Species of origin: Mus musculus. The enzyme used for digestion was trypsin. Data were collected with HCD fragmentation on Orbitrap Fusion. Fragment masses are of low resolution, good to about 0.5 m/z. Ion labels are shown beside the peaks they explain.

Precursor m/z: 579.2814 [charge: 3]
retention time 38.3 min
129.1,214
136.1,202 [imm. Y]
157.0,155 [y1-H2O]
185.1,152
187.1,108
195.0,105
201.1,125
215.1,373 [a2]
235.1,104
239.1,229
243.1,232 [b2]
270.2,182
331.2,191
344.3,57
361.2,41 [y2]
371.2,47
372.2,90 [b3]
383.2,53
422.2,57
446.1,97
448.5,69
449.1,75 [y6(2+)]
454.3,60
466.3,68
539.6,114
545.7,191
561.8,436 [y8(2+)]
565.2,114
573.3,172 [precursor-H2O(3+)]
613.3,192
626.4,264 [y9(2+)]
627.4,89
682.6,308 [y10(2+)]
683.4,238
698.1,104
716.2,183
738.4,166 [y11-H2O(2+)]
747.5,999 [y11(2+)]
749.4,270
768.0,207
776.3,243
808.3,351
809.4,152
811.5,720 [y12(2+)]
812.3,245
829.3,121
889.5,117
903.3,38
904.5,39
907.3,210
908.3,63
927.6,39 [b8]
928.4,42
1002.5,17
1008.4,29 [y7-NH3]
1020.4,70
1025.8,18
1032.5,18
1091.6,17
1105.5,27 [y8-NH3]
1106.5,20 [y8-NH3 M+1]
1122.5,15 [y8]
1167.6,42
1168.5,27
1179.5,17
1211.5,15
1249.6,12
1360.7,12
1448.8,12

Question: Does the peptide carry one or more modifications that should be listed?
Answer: None to report.

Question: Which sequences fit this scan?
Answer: {"LEELEPESREYWR": "very high, 99%"}

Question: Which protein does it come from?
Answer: Large ribosomal subunit protein mL54 (Mrpl54, Q9CPW3), residues 104 to 116.

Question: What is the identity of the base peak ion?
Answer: That's y11(2+) at m/z 747.5, in other words the last 11 residues (ELEPESREYWR), charge 2+.

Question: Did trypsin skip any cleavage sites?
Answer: Yes, 1: after R9.